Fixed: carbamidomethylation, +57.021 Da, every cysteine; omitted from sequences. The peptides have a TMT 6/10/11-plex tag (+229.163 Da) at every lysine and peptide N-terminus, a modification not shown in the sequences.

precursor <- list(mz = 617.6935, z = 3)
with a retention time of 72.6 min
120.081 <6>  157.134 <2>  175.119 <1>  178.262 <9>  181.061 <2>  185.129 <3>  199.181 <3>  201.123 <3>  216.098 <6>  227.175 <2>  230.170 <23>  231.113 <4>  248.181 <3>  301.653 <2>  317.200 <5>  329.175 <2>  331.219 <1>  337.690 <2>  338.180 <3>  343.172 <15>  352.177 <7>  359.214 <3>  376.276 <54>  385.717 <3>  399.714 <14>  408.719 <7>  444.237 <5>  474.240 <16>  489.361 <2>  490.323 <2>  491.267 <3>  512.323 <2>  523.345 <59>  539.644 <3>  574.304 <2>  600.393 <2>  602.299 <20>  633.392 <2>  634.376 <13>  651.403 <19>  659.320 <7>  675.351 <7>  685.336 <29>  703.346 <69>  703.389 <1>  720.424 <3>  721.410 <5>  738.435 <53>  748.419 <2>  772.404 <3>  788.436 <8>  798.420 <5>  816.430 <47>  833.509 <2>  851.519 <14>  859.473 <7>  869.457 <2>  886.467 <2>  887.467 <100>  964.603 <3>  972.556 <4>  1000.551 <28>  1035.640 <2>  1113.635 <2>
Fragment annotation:
376.28,y1
523.35,y2
651.40,y3
738.44,y4
851.52,y5
964.60,y6
1035.64,y7
359.21,b1
474.24,b2
602.30,b3
703.35,b4
816.43,b5
887.47,b6
1000.55,b7
1113.64,b8
633.39,y3-H2O
634.38,y3-NH3
720.42,y4-H2O
721.41,y4-NH3
833.51,y5-H2O
685.34,b4-H2O
798.42,b5-H2O
869.46,b6-H2O
331.22,a1
574.30,a3
675.35,a4
788.44,a5
859.47,a6
972.56,a7
157.13,internal-LA-CO
185.13,internal-LA
199.18,internal-LL-CO
201.12,internal-LS
216.10,internal-SQ
227.18,internal-LL
120.08,imm(F)
230.17,cleaved tag
Match: EDQTLALLSQFK, near certain
Modifications: only the fixed ones | Calculated mass: 1850.0555 Da | Precursor mass error: +1.7 ppm | Bond coverage: 11 of 11 | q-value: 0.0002 | Protein: Spliceosome-associated protein CWC27 homolog (Cwc27, G3HXI0) | Taxon: Cricetulus griseus | Neutral mass: 1850.059 Da | Residues the ladder does not order: none

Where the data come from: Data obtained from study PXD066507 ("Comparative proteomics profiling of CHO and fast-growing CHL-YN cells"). The biological material was derived from Cricetulus griseus. Conditions of this sample: tmt channels: CHO-K1-IgG cells, CHL-YN-IgG cells, lung tissue (triplicates); fraction: 12. The digest was prepared with trypsin. How were the spectra acquired? On Orbitrap Fusion Lumos, using HCD.